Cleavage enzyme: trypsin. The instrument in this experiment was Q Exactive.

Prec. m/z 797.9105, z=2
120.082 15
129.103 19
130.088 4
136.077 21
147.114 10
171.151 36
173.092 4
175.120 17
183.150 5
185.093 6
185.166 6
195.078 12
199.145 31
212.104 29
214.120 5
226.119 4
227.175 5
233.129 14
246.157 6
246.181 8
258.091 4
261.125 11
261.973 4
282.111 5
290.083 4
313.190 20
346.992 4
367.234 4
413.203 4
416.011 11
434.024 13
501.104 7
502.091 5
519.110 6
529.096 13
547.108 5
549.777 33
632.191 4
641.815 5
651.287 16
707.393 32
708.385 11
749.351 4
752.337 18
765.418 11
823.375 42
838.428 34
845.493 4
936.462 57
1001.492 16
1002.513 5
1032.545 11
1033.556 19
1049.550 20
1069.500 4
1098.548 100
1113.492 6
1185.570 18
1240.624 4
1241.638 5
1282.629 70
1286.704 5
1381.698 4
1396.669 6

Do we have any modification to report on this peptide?
No reportable modification.

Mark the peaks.
136.077 is Y immonium; 171.151 is a2; 175.120 is y1; 185.093 is PS internal; 199.145 is b2; 212.104 is NP internal; 214.120 is VN internal; 233.129 is PY-CO internal; 246.157 is y2; 261.125 is PY internal; 313.190 is b3; 549.777 is y9++; 641.815 is y11++; 707.393 is y6; 838.428 is y7; 1001.492 is y8; 1098.548 is y9; 1185.570 is y10; 1282.629 is y11; 1396.669 is y12

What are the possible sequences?
VVNPSPYMGYLQAR, 99%

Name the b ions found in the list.
b2 and b3.